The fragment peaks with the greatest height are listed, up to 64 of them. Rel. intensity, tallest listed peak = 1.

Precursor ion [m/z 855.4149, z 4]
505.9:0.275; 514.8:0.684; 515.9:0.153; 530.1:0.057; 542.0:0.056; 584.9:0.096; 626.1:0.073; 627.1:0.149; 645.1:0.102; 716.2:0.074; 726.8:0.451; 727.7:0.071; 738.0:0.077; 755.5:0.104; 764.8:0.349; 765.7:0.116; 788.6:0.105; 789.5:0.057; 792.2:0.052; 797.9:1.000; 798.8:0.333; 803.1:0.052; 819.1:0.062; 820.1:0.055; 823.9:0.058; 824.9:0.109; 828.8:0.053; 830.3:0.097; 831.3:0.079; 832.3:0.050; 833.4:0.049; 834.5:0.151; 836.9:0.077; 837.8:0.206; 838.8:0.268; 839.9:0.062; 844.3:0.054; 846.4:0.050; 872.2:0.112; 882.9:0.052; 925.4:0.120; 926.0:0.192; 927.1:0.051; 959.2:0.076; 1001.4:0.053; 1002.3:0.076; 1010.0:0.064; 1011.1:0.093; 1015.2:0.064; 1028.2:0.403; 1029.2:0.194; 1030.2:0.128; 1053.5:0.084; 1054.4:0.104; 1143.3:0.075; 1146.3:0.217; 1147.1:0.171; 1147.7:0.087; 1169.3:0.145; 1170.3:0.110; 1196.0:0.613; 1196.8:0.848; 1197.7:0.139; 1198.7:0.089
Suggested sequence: WVTEQPPKPSC(cam)HEVMIGEWVPTNADINAGR
How sure: 0.90
Also possible: none
Modifications: carbamidomethylation on C11
Theoretical neutral mass: 3417.6234 Da
Precursor error: +2.1 ppm
Backbone bonds with an ion: 9 of 29
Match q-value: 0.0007
Annotated peaks: b20^3+ or y15-H2O^2+ = 797.9 | y10^2+ = 514.8 | b20^2+ = 1196.0 | y10 = 1028.2 | b19^3+ = 764.8 | b19^2+ = 1146.3 | y10 isotope = 1029.2 | y6-H2O or b5-NH3 = 627.1 | y16^2+ = 872.2 | b13^2+ = 788.6 | y6 = 645.1 | y8 = 830.3 | b18^2+ = 1053.5 | y7 = 716.2 | b5-H2O = 626.1 | y5 = 530.1

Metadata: Protease used: trypsin. Fragmentation mode: CID. Fragment tolerance: 0.5 m/z.